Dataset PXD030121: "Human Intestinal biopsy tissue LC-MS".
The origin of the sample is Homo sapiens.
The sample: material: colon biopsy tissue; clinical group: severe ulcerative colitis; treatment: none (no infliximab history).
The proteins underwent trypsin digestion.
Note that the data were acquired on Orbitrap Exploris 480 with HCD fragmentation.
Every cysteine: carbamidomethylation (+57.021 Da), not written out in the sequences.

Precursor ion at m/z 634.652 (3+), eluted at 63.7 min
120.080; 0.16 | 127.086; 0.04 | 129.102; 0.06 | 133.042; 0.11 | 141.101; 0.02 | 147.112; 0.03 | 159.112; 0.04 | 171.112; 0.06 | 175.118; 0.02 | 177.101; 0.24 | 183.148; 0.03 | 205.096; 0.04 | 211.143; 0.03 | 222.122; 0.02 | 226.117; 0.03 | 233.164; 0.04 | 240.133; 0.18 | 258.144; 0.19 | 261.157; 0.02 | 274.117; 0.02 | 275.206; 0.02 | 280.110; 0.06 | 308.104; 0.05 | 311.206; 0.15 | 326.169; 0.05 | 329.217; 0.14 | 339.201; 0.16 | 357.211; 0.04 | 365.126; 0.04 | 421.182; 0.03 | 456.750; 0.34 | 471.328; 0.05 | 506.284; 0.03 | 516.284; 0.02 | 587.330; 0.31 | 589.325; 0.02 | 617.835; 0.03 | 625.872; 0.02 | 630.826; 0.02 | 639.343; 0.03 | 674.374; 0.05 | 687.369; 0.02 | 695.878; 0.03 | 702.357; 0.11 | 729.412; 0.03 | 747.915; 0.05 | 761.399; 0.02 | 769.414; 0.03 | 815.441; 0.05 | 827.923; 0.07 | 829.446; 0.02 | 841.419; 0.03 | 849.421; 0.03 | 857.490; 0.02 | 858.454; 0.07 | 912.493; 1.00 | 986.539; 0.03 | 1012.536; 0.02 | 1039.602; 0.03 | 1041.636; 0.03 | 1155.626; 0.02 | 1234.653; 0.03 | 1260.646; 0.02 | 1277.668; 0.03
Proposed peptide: GFCFITFK[Carbamyl]EEEPVKK
How sure: 35%
Other possibilities: something unlisted - 65%
Fragment matches:
120.08	imm. F
129.10	y(1)-H2O+
133.04	imm. C(cam)
147.11	y(1)+
177.10	a(2)+
205.10	b(2)+
275.21	y(2)+
326.17	internal EPV
365.13	b(3)+
471.33	y(4)+
630.83	y(10)-NH3++
639.34	y(10)++
687.37	y(11)-NH3++
695.88	y(11)++
729.41	y(6)+
769.41	y(12)++
841.42	y(7)-NH3+
849.42	y(13)++
858.45	y(7)+
1260.65	y(10)-NH3+
1277.67	y(10)+